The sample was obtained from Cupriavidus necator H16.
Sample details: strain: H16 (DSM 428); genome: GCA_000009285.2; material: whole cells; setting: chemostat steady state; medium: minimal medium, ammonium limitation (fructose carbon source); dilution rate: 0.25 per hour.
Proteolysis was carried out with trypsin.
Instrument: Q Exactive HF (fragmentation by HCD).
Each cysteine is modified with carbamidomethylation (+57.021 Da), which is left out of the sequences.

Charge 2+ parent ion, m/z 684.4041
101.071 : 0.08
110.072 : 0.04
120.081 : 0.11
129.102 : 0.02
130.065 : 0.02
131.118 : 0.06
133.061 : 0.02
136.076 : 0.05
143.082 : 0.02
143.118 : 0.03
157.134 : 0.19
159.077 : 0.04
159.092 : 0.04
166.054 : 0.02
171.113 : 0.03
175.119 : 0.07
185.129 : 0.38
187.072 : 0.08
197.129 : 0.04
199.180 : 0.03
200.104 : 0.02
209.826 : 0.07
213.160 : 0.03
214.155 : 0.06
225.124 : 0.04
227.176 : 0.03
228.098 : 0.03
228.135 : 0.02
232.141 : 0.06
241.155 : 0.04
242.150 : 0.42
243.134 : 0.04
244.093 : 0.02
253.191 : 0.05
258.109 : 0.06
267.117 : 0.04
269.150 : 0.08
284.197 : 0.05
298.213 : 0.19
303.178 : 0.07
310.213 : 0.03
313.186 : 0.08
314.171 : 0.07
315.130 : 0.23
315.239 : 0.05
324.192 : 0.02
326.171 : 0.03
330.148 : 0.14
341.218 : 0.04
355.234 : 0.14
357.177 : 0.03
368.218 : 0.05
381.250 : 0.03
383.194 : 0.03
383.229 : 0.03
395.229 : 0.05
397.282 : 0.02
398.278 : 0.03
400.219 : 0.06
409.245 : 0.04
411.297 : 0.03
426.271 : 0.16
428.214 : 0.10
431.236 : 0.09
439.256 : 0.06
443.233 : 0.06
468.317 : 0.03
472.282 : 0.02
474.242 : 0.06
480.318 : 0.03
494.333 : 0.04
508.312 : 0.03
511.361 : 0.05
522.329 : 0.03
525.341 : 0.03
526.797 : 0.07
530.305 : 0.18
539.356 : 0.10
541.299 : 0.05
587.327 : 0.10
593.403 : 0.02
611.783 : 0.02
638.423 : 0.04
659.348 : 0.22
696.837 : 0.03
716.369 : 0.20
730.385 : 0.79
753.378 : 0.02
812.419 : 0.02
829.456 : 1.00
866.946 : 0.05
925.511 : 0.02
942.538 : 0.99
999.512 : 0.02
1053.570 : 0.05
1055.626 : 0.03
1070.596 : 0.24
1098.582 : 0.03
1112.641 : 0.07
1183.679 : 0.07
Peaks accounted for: 101.071 -> Q immonium, 143.118 -> internal VA-CO, 157.134 -> a2, 171.113 -> internal VA, 175.119 -> y1, 185.129 -> b2, 199.180 -> internal LL-CO, 200.104 -> internal QA, 213.160 -> internal LV, 214.155 -> internal LQ-CO, 227.176 -> internal LL, 228.135 -> internal VQ, 232.141 -> y2, 242.150 -> internal LQ, 284.197 -> internal LVA, 298.213 -> b3, 303.178 -> y3, 341.218 -> internal QLV, 355.234 -> internal LLQ, 357.177 -> internal EVQ, 398.278 -> a4, 409.245 -> b4-NH3, 426.271 -> b4, 431.236 -> y4, 468.317 -> internal LLQL, 511.361 -> a5, 522.329 -> b5-NH3, 526.797 -> y10-H2O^2, 530.305 -> y5, 539.356 -> b5, 638.423 -> b6, 659.348 -> y6, 730.385 -> y7, 812.419 -> y8-NH3, 829.456 -> y8, 925.511 -> y9-NH3, 942.538 -> y9, 1053.570 -> y10-NH3, 1070.596 -> y10, 1183.679 -> y11
Leading candidate: ALLQLVAEVQAGR
Posterior probability: 0.99
Modifications: none
Precursor mass error: +0.3 ppm
Intensity explained: 67%
Backbone bonds with an ion: 11 of 12
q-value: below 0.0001
Protein: Aminopeptidase N (pepN, Q0KCX9)
Residues: 594-606
Taxon: Cupriavidus necator
Likely interfering peptide: DAAGILLEINNAR [z=2] - 187.072 -> b2, 258.109 -> b3, 315.130 -> b4, 428.214 -> b5, 474.242 -> y4, 541.299 -> b6, 587.327 -> y5, 716.369 -> y6, 1055.626 -> y9, 1112.641 -> y10